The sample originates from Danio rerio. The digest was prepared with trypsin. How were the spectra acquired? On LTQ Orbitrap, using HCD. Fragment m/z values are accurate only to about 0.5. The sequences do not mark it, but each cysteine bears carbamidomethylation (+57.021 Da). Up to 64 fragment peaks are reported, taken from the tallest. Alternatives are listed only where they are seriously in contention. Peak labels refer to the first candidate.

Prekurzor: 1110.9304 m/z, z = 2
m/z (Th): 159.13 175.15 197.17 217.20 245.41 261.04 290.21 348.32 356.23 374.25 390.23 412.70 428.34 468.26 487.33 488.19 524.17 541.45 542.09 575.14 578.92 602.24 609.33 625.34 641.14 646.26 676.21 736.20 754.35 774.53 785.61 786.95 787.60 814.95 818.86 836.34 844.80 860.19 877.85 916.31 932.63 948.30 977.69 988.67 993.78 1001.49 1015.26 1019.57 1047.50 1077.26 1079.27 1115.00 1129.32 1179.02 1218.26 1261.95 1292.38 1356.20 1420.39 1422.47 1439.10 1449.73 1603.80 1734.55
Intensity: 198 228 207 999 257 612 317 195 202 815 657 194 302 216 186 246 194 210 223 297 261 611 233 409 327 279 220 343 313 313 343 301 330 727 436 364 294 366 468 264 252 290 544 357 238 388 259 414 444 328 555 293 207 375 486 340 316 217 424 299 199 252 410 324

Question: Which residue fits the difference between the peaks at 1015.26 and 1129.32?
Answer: That is a gap of 114.06, so it matches asparagine (N) (residue mass 114.04).

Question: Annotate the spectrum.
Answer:
y1 +R 175.15
y2 +D 290.21
y5 +M(ox)GM(ox) 641.14
y7 +CD 916.31
y8 +V 1015.26
y9 +N 1129.32
y11 +CM 1420.39
y14 +NAE 1734.55
b2 +MI 245.41
b3 +E 374.25
b4 +I 487.33
b3-H2O 356.23
a2 217.20

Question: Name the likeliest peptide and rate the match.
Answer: MIEINAECMNVCDM(ox)GM(ox)DR [secure]

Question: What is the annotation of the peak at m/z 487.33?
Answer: The peak at m/z 487.33 comes from b4, that is, the first 4 residues (MIEI), charge 1+.